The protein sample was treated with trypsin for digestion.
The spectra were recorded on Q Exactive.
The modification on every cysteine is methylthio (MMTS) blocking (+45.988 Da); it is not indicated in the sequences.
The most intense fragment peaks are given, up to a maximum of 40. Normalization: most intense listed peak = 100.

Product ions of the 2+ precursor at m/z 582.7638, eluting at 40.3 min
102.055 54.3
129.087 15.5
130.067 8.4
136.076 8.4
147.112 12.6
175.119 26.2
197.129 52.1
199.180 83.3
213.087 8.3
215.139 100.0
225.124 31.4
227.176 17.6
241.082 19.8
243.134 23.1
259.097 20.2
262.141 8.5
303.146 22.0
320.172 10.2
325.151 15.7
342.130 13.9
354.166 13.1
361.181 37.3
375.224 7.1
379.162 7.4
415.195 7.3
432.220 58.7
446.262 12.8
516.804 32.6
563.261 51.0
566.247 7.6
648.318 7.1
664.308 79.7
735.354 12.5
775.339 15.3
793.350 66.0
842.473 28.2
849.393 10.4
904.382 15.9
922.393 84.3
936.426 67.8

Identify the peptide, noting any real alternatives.
#1 ELEETMAGER [99%]

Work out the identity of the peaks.
* 102.055 = a1
* 175.119 = y1
* 215.139 = a2
* 225.124 = b2-18
* 243.134 = b2
* 354.166 = b3-18
* 361.181 = y3
* 415.195 = y4-17
* 432.220 = y4
* 563.261 = y5
* 664.308 = y6
* 775.339 = y7-18
* 793.350 = y7
* 904.382 = y8-18
* 922.393 = y8